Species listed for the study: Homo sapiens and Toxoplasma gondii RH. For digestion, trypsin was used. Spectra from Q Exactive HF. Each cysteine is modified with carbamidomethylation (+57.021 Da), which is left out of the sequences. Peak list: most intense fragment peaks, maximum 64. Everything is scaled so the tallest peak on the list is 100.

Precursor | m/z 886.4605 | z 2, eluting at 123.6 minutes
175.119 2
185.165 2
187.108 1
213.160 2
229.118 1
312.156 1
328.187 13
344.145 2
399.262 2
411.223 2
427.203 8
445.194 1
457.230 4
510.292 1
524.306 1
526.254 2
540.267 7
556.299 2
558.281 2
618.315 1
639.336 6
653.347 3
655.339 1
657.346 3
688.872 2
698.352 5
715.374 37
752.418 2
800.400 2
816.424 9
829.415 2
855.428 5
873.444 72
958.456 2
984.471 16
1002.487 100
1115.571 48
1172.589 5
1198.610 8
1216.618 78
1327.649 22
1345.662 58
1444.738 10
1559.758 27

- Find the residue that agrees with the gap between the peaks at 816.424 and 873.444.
  The difference is 57.020, which corresponds to glycine (G), residue mass 57.021.

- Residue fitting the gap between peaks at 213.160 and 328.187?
  For a gap of 115.027, the match is aspartate (D), with residue mass 115.027.

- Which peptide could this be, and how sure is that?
    VLDVETIEGTPSQLDR | 0.99

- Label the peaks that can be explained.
  * 175.119 = y1
* 185.165 = a2
* 213.160 = b2
* 229.118 = internal LD
* 328.187 = b3
* 344.145 = internal DVE
* 445.194 = internal DVET
* 457.230 = internal LDVE
* 556.299 = b5
* 639.336 = b6-H2O
* 657.346 = b6
* 698.352 = y6-NH3
* 715.374 = y6
* 752.418 = b7-H2O
* 816.424 = y7
* 855.428 = y8-H2O
* 873.444 = y8
* 984.471 = y9-H2O
* 1002.487 = y9
* 1115.571 = y10
* 1198.610 = y11-H2O
* 1216.618 = y11
* 1327.649 = y12-H2O
* 1345.662 = y12
* 1444.738 = y13
* 1559.758 = y14